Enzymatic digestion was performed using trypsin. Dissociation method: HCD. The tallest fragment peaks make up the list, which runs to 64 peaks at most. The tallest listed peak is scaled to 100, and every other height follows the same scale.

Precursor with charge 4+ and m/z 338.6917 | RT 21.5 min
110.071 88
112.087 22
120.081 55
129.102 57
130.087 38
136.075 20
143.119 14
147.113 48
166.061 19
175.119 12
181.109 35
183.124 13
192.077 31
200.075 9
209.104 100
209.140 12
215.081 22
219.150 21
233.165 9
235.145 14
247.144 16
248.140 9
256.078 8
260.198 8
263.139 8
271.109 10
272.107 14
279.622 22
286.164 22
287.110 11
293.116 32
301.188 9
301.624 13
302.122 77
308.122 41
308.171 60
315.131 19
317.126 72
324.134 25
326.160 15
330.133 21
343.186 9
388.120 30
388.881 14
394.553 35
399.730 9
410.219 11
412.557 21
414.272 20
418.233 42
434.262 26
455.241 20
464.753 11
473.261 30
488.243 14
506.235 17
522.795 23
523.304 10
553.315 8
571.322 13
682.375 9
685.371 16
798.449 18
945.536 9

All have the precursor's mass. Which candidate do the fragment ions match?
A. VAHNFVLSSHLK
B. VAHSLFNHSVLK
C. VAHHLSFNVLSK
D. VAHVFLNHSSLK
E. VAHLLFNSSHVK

D = VAHVFLNHSSLK.

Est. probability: 99%
Interpreted peaks:
110.07	immonium H
120.08	immonium F
129.10	y1-H2O
130.09	y1-NH3
143.12	a2
147.11	y1
260.20	y2
286.16	y5^2
308.17	b3
343.19	y6^2
394.55	y10^3
399.73	y7^2
418.23	y11^3
434.26	y4
455.24	internal AHVF
464.75	y8-NH3^2
473.26	y8^2
522.80	y9^2
553.32	y5-H2O
571.32	y5
685.37	y6
798.45	y7